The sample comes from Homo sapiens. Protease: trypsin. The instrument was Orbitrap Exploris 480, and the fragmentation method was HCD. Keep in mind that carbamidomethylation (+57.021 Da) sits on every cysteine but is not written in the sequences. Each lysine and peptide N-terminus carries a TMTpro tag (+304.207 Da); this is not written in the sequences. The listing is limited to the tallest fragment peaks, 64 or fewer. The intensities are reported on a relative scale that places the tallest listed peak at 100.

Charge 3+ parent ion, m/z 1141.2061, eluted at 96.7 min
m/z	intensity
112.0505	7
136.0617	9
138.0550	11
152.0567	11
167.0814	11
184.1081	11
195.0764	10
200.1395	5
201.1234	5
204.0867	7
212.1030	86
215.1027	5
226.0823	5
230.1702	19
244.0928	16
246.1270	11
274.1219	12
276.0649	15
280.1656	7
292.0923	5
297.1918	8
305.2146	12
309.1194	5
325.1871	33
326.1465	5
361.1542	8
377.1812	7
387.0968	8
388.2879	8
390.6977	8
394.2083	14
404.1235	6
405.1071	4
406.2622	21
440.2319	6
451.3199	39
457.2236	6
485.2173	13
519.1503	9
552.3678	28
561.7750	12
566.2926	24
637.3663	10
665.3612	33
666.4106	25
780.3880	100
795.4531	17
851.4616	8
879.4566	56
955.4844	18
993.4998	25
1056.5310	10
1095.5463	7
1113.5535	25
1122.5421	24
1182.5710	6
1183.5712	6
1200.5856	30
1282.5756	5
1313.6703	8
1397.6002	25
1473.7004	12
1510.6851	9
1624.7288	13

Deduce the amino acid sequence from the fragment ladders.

With a charge of 3+, the precursor at m/z 1141.2061 amounts to 3420.596 Da as a neutral molecule.

Series: y; read from: C-terminus; start: water plus a proton (19.018):
y1 451.3199: +432.3021 = K(+304.21)
y2 552.3678: +101.0479 = T
y3 666.4106: +114.0428 = N
y4 795.4531: +129.0425 = E
y5 955.4844: +160.0313 = C(+57.02)
y6 1056.5310: +101.0466 = T
y7 1113.5535: +57.0225 = G
y8 1200.5856: +87.0321 = S
y9 1313.6703: +113.0847 = L/I
y10 1473.7004: +160.0301 = C(+57.02)
Gap between the last y ion and the whole peptide (MH+): 1947.90 = a gap (residues unknown)

With a proton (1.007) as the starting point, the b ladder from the N-terminus reads:
b1 406.2622: +405.2549 = T with the terminal +304.21
b2 566.2926: +160.0304 = C(+57.02)
b3 665.3612: +99.0686 = V
b4 780.3880: +115.0268 = D
b5 879.4566: +99.0686 = V
b6 993.4998: +114.0432 = N
b7 1122.5421: +129.0423 = E
b8 1282.5756: +160.0335 = C(+57.02)
b9 1397.6002: +115.0246 = D
b10 1510.6851: +113.0849 = L/I
b11 1624.7288: +114.0437 = N

b 1624.7288 plus y 1473.7004 differs from the neutral mass plus two protons by 324.18 = a gap (residues unknown)

Together the steps give TCVDVNECDLN<324.18>CLSGTCENTK, with each open stretch written as its mass. Read L as L or I.

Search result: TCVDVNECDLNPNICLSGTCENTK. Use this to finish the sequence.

- PNI: calculated 324.180, observed 324.18
Peptide mass: 3420.592 Da (calculated).

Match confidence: confident, 99%
Fragment matches:
184.1081 internal-NP-CO
201.1234 internal-LS
212.1030 internal-NP
215.1027 internal-VD
226.0823 internal-NE-H2O
244.0928 internal-NE
246.1270 internal-IC-CO
274.1219 internal-IC
276.0649 internal-CD
305.2146 cleaved tag
325.1871 internal-LNP
326.1465 internal-NPN
361.1542 internal-CLS
387.0968 internal-ECD-H2O
404.1235 internal-NEC
405.1071 internal-ECD
406.2622 b1
451.3199 y1
485.2173 internal-PNIC
519.1503 internal-NECD
552.3678 y2
566.2926 b2
637.3663 a3
665.3612 b3
666.4106 y3
780.3880 b4
795.4531 y4
851.4616 a5
879.4566 b5
955.4844 y5
993.4998 b6
1056.5310 y6
1095.5463 y7-H2O
1113.5535 y7
1122.5421 b7
1182.5710 y8-H2O
1183.5712 y8-H2O iso1
1200.5856 y8
1282.5756 b8
1313.6703 y9
1397.6002 b9
1473.7004 y10
1510.6851 b10
1624.7288 b11